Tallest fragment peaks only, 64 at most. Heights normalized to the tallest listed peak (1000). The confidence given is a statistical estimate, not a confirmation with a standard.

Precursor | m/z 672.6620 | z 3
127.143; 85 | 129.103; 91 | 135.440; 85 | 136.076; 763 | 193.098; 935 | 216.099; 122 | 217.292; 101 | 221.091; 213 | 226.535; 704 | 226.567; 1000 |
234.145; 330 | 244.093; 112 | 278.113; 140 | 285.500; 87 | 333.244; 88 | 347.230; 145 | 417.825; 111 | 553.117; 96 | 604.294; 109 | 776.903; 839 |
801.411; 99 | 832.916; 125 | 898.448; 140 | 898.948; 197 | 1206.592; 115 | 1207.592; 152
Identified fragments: [(234.15, "y2 +SK"), (347.23, "y3 +L"), (776.90, "y13(2+)"), (898.45, "y15(2+) +NE"), (221.09, "b2 +GY"), (129.10, "y1-H2O"), (832.92, "y14-NH3(2+)"), (193.10, "a2"), (216.10, "internal NE-CO"), (244.09, "internal NE"), (278.11, "internal YN"), (136.08, "immonium Y"), (898.95, "y15(2+)+i")]
Top hit: GYNEPPRTYGEIYELSK
Reliability: 0.90
Elemental formula: C91H134N22O30 | Error: +0.3 ppm | Share of listed intensity explained: 59% | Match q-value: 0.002 | Precursor neutral mass: 2014.964 Da | Order not fixed by the main ion series: G1-Y2, N3-E4, P5-E14, S16-K17

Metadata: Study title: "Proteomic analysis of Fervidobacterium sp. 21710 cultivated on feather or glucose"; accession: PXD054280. Experimental condition: organism: Fervidobacterium sp; strain: DSM 21710; genome: CP126500. Proteolysis: trypsin. Analysis was carried out on Orbitrap Exploris 480.